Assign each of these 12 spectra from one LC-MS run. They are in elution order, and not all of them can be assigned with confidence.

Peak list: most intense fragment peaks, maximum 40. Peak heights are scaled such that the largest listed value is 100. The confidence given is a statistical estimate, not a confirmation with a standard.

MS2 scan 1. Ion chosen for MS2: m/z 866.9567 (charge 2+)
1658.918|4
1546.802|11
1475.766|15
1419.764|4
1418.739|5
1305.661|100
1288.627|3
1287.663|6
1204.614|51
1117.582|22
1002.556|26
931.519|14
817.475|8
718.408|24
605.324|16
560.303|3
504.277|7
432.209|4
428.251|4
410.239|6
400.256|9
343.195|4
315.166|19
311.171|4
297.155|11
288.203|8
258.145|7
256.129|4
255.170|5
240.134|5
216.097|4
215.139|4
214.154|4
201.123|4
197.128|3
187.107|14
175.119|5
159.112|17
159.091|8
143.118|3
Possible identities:
#1 SVAGITSDANVLTSELR | firm, 99%
Formula: C72H125N21O28; Bonds covered: 14 of 16; From protein: Proteasome subunit alpha type-4 (Prosalpha3, P18053); Protein positions: 75-91; Neutral mass: 1731.899 Da
Peak annotations: 159.112 = a2; 175.119 = y1; 187.107 = b2; 197.128 = int. IT-H2O; 215.139 = int. IT; 240.134 = b3-H2O; 258.145 = b3; 288.203 = y2; 297.155 = b4-H2O; 315.166 = b4; 343.195 = int. AGIT; 400.256 = a5; 410.239 = b5-H2O; 428.251 = b5; 504.277 = y4; 605.324 = y5; 718.408 = y6; 817.475 = y7; 931.519 = y8; 1002.556 = y9; 1117.582 = y10; 1204.614 = y11; 1288.627 = y12-NH3; 1305.661 = y12; 1418.739 = y13; 1475.766 = y14; 1546.802 = y15

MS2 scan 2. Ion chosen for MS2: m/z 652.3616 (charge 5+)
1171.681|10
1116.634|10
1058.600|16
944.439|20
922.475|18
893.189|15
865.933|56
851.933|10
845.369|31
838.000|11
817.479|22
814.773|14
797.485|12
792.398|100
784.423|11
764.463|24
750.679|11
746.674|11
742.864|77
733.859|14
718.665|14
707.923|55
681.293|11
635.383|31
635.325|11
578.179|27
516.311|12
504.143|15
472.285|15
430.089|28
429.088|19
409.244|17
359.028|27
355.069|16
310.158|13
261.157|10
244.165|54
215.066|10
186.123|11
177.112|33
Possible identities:
#1 DSQGH[+57.0215]VFATRLTNVFIIGKGNKPYISLPK | speculative, 15%
#2 [+57.0215]-DSQGHVFATRLTNVFIIGKGNKPYISLPK | speculative, 15%
#3 another sequence or form | fair, 70%
Same sequence; the site is what is uncertain.
Neutral mass: 3256.772 Da
Peak annotations (best match): 186.123 = int. GK; 244.165 = y2; 261.157 = int. FI; 409.244 = y7++; 472.285 = y13+++; 635.325 = b11++; 681.293 = b6; 707.923 = y13++; 733.859 = b13-H2O++; 742.864 = b13++; 764.463 = y14++; 792.398 = b14++; 817.479 = y7; 838.000 = y15++; 865.933 = b15++; 922.475 = b16++; 1116.634 = y10; 1171.681 = y21-NH3++

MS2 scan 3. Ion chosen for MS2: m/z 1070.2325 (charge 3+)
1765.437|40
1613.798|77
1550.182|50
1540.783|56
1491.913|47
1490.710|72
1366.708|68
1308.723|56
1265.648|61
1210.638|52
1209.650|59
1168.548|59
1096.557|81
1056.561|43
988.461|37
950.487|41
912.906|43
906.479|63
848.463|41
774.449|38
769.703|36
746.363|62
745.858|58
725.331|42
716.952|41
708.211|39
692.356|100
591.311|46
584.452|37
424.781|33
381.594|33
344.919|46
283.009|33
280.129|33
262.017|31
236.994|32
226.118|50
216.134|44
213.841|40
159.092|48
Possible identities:
#1 KVNYETTLFIVASKTFTTQETITNATSAK selected as M+1 | good, 90%
Formula: C143H231N35O48; Bonds covered: 8 of 28; From protein: Glucose-6-phosphate isomerase (Pgi, P52029); Protein positions: 202-230; Neutral mass: 3207.676 Da (M+1 peak)
Peak annotations: 591.311 = y6; 692.356 = y7; 848.463 = b15++; 906.479 = y9; 950.487 = y18++; 1056.561 = y20++; 1096.557 = b9; 1209.650 = b10; 1308.723 = b11; 1613.798 = y15

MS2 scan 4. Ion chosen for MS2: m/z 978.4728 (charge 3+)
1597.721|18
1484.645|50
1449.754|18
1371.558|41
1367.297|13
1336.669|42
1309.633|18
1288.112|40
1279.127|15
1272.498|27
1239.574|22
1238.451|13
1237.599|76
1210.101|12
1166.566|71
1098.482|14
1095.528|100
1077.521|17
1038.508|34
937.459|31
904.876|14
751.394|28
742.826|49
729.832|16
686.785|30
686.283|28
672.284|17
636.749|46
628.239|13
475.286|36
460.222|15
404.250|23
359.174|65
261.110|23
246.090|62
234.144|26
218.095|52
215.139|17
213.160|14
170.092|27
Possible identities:
#1 NMITGTSQADC[+57.0215]AVLIVAAGTGEFEAGISK, carrying a sodium ion in place of a proton (+21.982 Da) at an undetermined site | good, 90%
Neutral mass: 2932.397 Da
Peak annotations: 213.160 = int. VL; 215.139 = int. IT; 218.095 = a2; 234.144 = y2; 246.090 = b2; 359.174 = b3; 404.250 = y4; 460.222 = b4; 475.286 = y5; 751.394 = y7; 937.459 = y9; 1038.508 = y10; 1077.521 = y11-H2O; 1095.528 = y11; 1166.566 = y12; 1237.599 = y13; 1272.498 = b12; 1288.112 = y26++; 1336.669 = y14; 1371.558 = b13; 1449.754 = y15; 1484.645 = b14; 1597.721 = b15

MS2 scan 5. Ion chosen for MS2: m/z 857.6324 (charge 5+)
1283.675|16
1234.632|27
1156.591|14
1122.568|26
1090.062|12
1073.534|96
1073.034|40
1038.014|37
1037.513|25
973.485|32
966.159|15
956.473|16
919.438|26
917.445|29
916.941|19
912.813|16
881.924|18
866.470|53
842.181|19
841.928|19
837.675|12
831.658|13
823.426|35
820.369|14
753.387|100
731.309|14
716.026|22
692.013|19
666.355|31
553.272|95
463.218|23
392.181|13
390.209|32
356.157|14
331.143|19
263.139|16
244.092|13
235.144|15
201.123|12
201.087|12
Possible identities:
#1 YVEAIEDVPSGNIC[+57.0215]GLVGVDQFLVKTGTITTFKDAHNM[+15.9949]K selected as M+1 | tentative, 40%
#2 YVEAIEDVPSGNIC[+57.0215]GLVGVDQ[+0.9840]FLVKTGTITTFKDAHNM[+15.9949]K | speculative, 10%
#3 YVEAIEDVPSGN[+0.9840]IC[+57.0215]GLVGVDQFLVKTGTITTFKDAHNM[+15.9949]K | speculative, 5%
#4 another sequence or form | tentative, 45%
Either deamidation, or the instrument picked a heavier isotope.
Neutral mass: 4283.126 Da (M+1 peak)
Peak annotations (best match): 235.144 = a2; 263.139 = b2; 392.181 = b3; 463.218 = b4; 731.309 = y6; 820.369 = b7; 912.813 = y25+++; 919.438 = b8; 966.159 = y26+++; 1090.062 = y19-NH3++; 1283.675 = y23++

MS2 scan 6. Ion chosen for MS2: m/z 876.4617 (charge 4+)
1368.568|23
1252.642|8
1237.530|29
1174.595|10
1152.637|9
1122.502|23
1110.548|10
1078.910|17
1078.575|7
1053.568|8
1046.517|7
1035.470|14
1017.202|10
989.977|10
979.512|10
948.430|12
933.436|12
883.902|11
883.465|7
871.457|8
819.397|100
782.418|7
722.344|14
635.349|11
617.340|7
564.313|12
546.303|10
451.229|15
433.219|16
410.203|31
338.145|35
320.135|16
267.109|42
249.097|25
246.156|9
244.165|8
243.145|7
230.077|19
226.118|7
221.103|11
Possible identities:
#1 EHALLAFTLGVKQLIVGVNKMDSSEPPYSEAR selected as M+3 | firm, 99%
Formula: C156H251N41O48S; Bonds covered: 23 of 31; From protein: Elongation factor 1-alpha 1 (eEF1alpha1, P08736); Protein positions: 135-166; Neutral mass: 3501.818 Da (M+3 peak)
Peak annotations: 226.118 = b4++; 243.145 = int. NK; 246.156 = y2; 249.097 = b2-H2O; 267.109 = b2; 320.135 = b3-H2O; 338.145 = b3; 410.203 = y7++; 433.219 = b4-H2O; 451.229 = b4; 546.303 = b5-H2O; 564.313 = b5; 617.340 = b6-H2O; 635.349 = b6; 722.344 = y6; 782.418 = b7; 819.397 = y7; 871.457 = precursor-NH3++++; 883.465 = b8; 883.902 = y16++; 933.436 = y17++; 948.430 = y8; 979.512 = y27+++; 989.977 = y18++; 1017.202 = y28+++; 1035.470 = y9; 1046.517 = y19++; 1053.568 = b10; 1078.575 = y30+++; 1078.910 = y30+++ 13C; 1110.548 = y20++; 1122.502 = y10; 1152.637 = b11; 1174.595 = y21++; 1237.530 = y11; 1252.642 = y23++; 1368.568 = y12

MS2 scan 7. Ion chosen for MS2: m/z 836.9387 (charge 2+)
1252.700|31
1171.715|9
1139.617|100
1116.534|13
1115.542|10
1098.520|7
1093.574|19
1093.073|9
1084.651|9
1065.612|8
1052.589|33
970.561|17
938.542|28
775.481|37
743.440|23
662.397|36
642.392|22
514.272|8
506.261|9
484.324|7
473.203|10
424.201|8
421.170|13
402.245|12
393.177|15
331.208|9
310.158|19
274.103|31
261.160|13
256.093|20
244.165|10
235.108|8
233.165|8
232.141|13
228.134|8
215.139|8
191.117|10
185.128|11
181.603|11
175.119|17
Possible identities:
#1 ASDFLSNYIFLAVGR | firm, 99%
Formula: C78H117N19O22; Bonds covered: 11 of 14; Neutral mass: 1671.863 Da
Peak annotations: 175.119 = y1; 185.128 = int. LA; 228.134 = int. AVG; 232.141 = y2; 233.165 = int. FL-CO; 256.093 = b3-H2O; 261.160 = int. FL; 274.103 = b3; 331.208 = y3; 393.177 = a4; 402.245 = y4; 421.170 = b4; 662.397 = y6; 775.481 = y7; 938.542 = y8; 1052.589 = y9; 1139.617 = y10; 1252.700 = y11

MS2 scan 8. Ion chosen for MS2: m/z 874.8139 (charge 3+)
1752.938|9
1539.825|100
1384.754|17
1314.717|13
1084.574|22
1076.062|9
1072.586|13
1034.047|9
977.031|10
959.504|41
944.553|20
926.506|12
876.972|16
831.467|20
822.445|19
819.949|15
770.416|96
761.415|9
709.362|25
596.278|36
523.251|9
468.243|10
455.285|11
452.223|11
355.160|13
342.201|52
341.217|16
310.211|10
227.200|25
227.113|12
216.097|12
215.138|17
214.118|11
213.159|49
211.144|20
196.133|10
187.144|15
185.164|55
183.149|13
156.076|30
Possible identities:
#1 LVELTNTVNVPQEIIHLIGSGPAAH | firm, 99%
Formula: C117H192N32O36; Bonds covered: 18 of 24; Neutral mass: 2621.420 Da
Peak annotations: 156.076 = y1; 185.164 = a2; 187.144 = int. LT-CO; 213.159 = b2; 214.118 = int. VN; 215.138 = int. LT; 216.097 = int. TN; 227.113 = y2; 342.201 = b3; 355.160 = int. PQE; 452.223 = y5; 455.285 = b4; 468.243 = int. PQEI; 596.278 = y7; 709.362 = y8; 761.415 = y15-H2O++; 770.416 = y15++; 819.949 = y16++; 822.445 = y9; 876.972 = y17++; 926.506 = y18++; 959.504 = y10; 977.031 = y19++; 1034.047 = y20++; 1072.586 = y11; 1076.062 = y21-NH3++; 1084.574 = y21++; 1314.717 = y13; 1539.825 = y15; 1752.938 = y17

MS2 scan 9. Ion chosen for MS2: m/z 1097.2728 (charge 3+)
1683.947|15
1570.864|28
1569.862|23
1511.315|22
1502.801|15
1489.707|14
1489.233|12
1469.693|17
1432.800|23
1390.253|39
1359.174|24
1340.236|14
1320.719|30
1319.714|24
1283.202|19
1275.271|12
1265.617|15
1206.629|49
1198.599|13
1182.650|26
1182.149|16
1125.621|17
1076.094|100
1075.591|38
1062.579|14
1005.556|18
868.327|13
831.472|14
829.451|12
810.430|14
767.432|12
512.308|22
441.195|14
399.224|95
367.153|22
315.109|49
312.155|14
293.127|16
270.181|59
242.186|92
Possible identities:
#1 [+57.0215]-LVELTNTVNVPQEIIHLIGSGPAAHVAGVAGR | tentative, 40%
#2 another sequence or form | tentative, 60%
Neutral mass: 3288.797 Da
Peak annotations: 242.186 = a2; 270.181 = b2; 399.224 = b3; 512.308 = b4; 810.430 = b7-H2O; 1005.556 = y11; 1062.579 = y12; 1075.591 = y22++; 1182.149 = y24++; 1182.650 = b22-H2O++; 1206.629 = y14; 1319.714 = y15; 1320.719 = y15 13C; 1432.800 = y16; 1569.862 = y17; 1570.864 = y17 13C

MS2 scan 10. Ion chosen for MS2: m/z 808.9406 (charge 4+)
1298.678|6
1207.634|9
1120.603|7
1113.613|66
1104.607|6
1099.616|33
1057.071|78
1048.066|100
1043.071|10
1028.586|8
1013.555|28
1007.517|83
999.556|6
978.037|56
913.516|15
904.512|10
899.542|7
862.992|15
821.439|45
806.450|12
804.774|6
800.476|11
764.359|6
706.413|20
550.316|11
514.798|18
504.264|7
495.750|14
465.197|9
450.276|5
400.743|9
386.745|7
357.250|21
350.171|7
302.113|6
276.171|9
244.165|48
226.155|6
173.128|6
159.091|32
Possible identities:
#1 [+57.0215]-FVIRNIVEAAAVRDITEASIWDSYVLPK | speculative, 35%
#2 another sequence or form | fair, 65%
Neutral mass: 3231.733 Da
Peak annotations: 159.091 = Imm-W; 226.155 = y2-H2O; 244.165 = y2; 276.171 = a2; 302.113 = int. WD; 350.171 = int. SYV; 357.250 = y3; 400.743 = b6++; 450.276 = b7++; 465.197 = int. DSYV; 495.750 = y8-NH3++; 504.264 = y8++; 514.798 = b8++; 550.316 = b9++; 706.413 = y6; 800.476 = b6; 804.774 = b21+++; 806.450 = b14++; 821.439 = y7; 862.992 = b15++; 899.542 = b7; 904.512 = b16-H2O++; 913.516 = b16++; 978.037 = b17++; 1007.517 = y8; 1013.555 = b18++; 1028.586 = b8; 1048.066 = b19-H2O++; 1057.071 = b19++; 1099.616 = b9; 1104.607 = b20-H2O++; 1113.613 = b20++; 1120.603 = y9; 1207.634 = y10; 1298.678 = b23-H2O++

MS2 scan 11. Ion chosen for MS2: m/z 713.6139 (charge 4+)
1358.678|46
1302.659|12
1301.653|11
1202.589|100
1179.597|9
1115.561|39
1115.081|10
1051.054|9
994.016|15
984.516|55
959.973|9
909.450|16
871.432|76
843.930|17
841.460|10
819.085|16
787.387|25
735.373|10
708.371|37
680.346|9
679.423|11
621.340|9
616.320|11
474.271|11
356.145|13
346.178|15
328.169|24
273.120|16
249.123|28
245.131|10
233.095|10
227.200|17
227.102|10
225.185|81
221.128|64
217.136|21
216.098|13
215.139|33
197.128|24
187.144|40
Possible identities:
#1 TFFPEEISSMVLTKMKETAEAYLGK selected as M+1 | fair, 80%
#2 another sequence or form | speculative, 20%
Neutral mass: 2850.426 Da (M+1 peak)
Peak annotations: 221.128 = a2; 249.123 = b2; 356.145 = int. PEE; 474.271 = int. LTKM; 735.373 = y13++; 819.085 = y22+++; 841.460 = y15++; 871.432 = b15++; 994.016 = y18++; 1115.081 = y20++; 1179.597 = y21++; 1301.653 = y23++

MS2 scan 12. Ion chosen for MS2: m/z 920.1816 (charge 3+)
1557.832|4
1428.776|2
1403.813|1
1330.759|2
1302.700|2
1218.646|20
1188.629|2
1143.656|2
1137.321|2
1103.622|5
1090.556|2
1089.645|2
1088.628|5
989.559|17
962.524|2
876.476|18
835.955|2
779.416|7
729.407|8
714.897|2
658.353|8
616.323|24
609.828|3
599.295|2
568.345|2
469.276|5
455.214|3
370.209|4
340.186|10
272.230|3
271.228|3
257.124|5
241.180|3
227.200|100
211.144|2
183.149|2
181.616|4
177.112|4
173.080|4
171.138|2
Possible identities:
#1 [+57.0215]-AQLVVIAHDVDPLELVLFLPALC[+57.0215]R | tentative, 60%
#2 another sequence or form | tentative, 40%
Neutral mass: 2757.523 Da
Peak annotations: 183.149 = int. PL-CO; 211.144 = int. PL; 257.124 = b2; 340.186 = int. PLE; 370.209 = b3; 455.214 = int. DPLE; 469.276 = b4; 568.345 = b5; 599.295 = y5-NH3; 609.828 = b11++; 616.323 = y5; 658.353 = b12++; 714.897 = b13++; 729.407 = y6; 779.416 = b14++; 835.955 = b15++; 876.476 = y7; 989.559 = y8; 1088.628 = y9; 1103.622 = b10; 1218.646 = b11; 1330.759 = y11; 1428.776 = b13; 1557.832 = b14

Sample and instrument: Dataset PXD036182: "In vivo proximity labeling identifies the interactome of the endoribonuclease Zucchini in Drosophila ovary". Taxon: Drosophila melanogaster. Sample details: material: ovary; extract: streptavidin-enriched biotinylated peptides. The protease here was trypsin. Which instrument and fragmentation? Orbitrap Eclipse and HCD.